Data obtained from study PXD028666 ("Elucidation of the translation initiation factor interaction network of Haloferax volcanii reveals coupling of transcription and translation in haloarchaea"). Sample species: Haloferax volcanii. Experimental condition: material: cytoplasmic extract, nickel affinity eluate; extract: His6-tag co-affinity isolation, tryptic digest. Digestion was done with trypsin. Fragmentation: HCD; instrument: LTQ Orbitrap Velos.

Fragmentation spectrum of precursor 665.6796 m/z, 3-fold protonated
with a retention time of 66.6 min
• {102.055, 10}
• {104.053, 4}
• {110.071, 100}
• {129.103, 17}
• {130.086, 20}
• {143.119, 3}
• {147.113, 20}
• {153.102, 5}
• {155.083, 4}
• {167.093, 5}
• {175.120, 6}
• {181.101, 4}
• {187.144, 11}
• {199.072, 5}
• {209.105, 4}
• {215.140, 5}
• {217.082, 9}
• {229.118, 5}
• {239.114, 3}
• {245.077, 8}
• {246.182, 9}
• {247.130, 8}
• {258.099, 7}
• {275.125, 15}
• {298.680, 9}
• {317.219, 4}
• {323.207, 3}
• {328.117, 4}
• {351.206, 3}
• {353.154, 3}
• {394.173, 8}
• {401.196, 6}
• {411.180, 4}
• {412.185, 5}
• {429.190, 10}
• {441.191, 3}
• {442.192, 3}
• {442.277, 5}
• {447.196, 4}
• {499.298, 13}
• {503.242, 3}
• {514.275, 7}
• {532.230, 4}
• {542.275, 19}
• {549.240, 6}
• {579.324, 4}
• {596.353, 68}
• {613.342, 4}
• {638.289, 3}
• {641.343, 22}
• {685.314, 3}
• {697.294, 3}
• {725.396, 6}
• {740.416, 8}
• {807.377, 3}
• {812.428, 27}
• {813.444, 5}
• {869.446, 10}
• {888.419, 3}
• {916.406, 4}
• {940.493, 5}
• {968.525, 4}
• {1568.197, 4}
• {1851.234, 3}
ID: SFGHLVVEASGVSEPGPVAR
Probability correct: 99%
Other candidates: n/a
Modified residues: none
Elemental formula: C88H139N25O28
Theoretical neutral mass: 1994.0221 Da
Mass error: -2.6 ppm
Share of listed intensity explained: 61%
Cleavages seen: 13 of 19
From protein: GTP-binding protein (JK351_06720, A0A8T5CPA8)
Protein positions: 93-112
Order not fixed by the main ion series: S1-H4, G11-V12, P17-A19
Explained peaks: 102.055 imm E; 110.071 imm H; 155.083 PG internal; 175.120 y1; 199.072 SE-H2O internal; 217.082 SE internal; 229.118 VE internal; 298.680 y6++; 351.206 PGPV internal; 401.196 a4; 411.180 b4-H2O; 429.190 b4; 442.277 y4; 499.298 y5; 514.275 a5; 542.275 b5; 579.324 y6-NH3; 596.353 y6; 641.343 b6; 725.396 y7; 740.416 b7; 812.428 y8; 869.446 b8; 940.493 b9; 968.525 y10